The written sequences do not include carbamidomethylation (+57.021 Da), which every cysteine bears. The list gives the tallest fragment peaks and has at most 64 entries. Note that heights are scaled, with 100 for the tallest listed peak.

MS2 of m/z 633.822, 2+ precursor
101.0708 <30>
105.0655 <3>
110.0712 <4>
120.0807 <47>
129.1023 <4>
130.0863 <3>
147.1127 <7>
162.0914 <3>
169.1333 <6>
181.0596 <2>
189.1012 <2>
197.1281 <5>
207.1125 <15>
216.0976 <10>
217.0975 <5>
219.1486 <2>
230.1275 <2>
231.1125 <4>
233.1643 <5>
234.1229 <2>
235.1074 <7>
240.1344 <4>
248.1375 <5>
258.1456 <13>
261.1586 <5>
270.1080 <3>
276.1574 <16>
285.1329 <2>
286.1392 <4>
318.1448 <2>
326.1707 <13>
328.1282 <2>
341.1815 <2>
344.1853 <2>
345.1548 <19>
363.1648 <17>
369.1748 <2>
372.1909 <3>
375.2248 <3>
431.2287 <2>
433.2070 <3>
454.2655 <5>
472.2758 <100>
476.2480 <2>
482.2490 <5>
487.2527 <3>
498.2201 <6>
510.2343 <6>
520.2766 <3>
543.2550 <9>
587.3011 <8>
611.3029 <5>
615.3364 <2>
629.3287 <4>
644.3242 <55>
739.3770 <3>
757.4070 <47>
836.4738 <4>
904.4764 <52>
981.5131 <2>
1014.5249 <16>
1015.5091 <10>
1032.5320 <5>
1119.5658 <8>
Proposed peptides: {"FSQFLGDPVEK": 0.99}
Chemical formula: C59H87N13O18
Intensity explained: 86%
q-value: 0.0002
Order taken from the database: none
Marked peaks: 147.1127 -> y1 +K | 276.1574 -> y2 +E | 375.2248 -> y3 +V | 472.2758 -> y4 +P | 587.3011 -> y5 +D | 644.3242 -> y6 +G | 757.4070 -> y7 +L | 904.4764 -> y8 +F | 1032.5320 -> y9 +Q | 1119.5658 -> y10 +S | 235.1074 -> b2 +FS | 363.1648 -> b3 +Q | 510.2343 -> b4 +F | 129.1023 -> y1-18 | 130.0863 -> y1-17 | 258.1456 -> y2-18 | 454.2655 -> y4-18 | 1014.5249 -> y9-18 | 1015.5091 -> y9-17 | 217.0975 -> b2-18 | 345.1548 -> b3-18 | 207.1125 -> a2 | 169.1333 -> int PV-28 | 197.1281 -> int PV | 216.0976 -> int SQ | 233.1643 -> int FL-28 | 261.1586 -> int FL | 270.1080 -> int GDP | 286.1392 -> int LGD | 326.1707 -> int PVE | 369.1748 -> int GDPV | 433.2070 -> int FLGD | 476.2480 -> int SQFL | 101.0708 -> imm(Q) | 120.0807 -> imm(F)

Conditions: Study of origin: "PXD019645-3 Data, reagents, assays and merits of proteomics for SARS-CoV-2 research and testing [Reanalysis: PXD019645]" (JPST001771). Sample conditions: material: cells. The proteins were cleaved with trypsin. Spectrometer: Orbitrap Fusion Lumos.